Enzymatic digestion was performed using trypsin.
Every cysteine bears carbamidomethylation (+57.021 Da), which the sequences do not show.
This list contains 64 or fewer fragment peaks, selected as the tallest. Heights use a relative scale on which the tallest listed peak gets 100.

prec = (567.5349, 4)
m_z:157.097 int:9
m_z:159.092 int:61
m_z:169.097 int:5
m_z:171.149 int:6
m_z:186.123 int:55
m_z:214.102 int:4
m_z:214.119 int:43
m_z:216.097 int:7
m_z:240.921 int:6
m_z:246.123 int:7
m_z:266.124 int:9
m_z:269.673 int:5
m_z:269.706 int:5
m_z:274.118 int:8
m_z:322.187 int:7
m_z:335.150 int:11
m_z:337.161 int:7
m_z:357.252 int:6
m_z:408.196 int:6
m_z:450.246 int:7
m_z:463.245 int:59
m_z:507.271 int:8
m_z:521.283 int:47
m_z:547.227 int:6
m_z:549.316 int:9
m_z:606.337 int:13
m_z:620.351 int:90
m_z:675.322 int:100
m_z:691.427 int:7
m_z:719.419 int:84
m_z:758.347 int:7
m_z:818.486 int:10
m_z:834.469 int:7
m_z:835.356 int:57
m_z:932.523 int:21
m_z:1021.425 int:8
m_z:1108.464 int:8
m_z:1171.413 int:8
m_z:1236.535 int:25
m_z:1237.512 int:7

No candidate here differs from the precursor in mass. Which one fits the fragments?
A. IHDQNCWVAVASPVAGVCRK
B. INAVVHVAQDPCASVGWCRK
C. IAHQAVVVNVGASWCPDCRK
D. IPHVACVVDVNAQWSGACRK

Candidate C.

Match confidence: confident
Fragment annotation: 463.245 y3+, 675.322 y5+, 835.356 y6+, 1021.425 y7+, 1108.464 y8+, 322.187 b3+, 450.246 b4+, 521.283 b5+, 620.351 b6+, 719.419 b7+, 818.486 b8+, 932.523 b9+, 691.427 a7+, 157.097 internal-VG, 186.123 internal-VN-CO, 214.119 internal-VN, 216.097 internal-GAS, 246.123 internal-SW-CO, 266.124 internal-HQ, 274.118 internal-SW, 337.161 internal-AHQ, 408.196 internal-AHQA, 159.092 immonium W